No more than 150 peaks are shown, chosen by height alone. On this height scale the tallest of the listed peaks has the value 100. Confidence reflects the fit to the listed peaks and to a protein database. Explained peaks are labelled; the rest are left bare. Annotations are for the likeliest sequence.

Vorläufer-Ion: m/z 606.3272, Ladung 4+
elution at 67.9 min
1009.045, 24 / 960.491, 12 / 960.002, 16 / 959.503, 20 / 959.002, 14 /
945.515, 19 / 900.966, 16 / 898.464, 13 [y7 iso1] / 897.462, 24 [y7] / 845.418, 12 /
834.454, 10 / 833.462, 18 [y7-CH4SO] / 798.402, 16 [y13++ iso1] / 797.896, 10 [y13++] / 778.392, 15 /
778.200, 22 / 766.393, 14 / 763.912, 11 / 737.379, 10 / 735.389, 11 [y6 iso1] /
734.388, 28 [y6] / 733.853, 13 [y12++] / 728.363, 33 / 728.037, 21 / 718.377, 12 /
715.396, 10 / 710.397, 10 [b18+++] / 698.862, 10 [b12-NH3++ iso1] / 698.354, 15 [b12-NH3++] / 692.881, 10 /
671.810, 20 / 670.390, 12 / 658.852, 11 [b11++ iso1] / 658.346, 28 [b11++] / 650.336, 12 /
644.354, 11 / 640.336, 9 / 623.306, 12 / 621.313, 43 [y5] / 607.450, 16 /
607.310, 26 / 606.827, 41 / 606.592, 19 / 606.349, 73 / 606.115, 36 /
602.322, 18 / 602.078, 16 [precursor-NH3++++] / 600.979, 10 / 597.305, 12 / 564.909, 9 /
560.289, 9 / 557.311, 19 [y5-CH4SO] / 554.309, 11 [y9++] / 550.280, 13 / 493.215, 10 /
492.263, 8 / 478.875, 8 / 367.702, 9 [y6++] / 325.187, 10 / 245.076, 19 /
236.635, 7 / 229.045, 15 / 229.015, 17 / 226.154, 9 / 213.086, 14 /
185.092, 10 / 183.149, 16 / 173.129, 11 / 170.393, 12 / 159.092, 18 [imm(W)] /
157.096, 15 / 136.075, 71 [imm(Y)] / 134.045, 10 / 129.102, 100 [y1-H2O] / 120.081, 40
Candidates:
  KLTVSWLKDDEPLYIGNRM(ox)K (prob. 90%)
Elemental formula: C109H176N28O32S; Mass error: +2.9 ppm; Bonds covered: 7 of 19; Protein match: Neurofascin (NFASC, O94856); Position in protein: 552-571; Species: Homo sapiens; Residues the ladder does not order: K1-L7, D9-E11, P12-L13, G16-R18, M19-K20

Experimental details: Biological source: Homo sapiens. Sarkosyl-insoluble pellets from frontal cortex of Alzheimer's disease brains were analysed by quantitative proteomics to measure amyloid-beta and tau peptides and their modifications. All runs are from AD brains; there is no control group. Sample conditions: material: frontal cortex; clinical group: Alzheimer's disease. Proteins were digested with Lys-N. The peptide ions were fragmented by HCD; the mass spectrometer was Orbitrap Eclipse.